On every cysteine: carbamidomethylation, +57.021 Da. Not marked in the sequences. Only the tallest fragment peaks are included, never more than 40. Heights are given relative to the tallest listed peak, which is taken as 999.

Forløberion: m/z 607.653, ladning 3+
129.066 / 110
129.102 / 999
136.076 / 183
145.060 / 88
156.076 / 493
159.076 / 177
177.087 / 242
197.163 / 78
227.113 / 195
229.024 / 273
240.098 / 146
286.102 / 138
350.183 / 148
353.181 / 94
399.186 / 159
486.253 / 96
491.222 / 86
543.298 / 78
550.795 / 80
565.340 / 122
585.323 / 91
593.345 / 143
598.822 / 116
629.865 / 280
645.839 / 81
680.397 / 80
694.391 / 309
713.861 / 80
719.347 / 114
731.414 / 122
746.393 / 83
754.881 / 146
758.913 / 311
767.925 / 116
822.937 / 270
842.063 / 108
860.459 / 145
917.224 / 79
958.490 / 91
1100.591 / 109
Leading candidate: KVKSFRAALQEEEQAS
Certainty: fairly high, 90%
Modifications: none | Formula: C78H129N23O27 | Calculated monoisotopic mass: 1819.9428 Da | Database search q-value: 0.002 | Precursor neutral mass: 1819.937 Da | Order not fixed by the main ion series: K1-Q10, A15-S16
Matched peaks: 159.08 [y2-H2O] | 177.09 [y2] | 565.34 [b10 2+] | 629.87 [b11 2+] | 694.39 [b12 2+] | 758.91 [b13 2+] | 822.94 [b14 2+]

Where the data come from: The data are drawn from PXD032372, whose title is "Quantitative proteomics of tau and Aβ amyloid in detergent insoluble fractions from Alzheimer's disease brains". Species: Homo sapiens. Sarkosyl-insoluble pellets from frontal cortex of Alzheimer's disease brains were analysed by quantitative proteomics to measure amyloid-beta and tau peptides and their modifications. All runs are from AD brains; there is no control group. Peptides were produced with Lys-N as the protease. Spectra were acquired by HCD fragmentation; the instrument was Orbitrap Eclipse.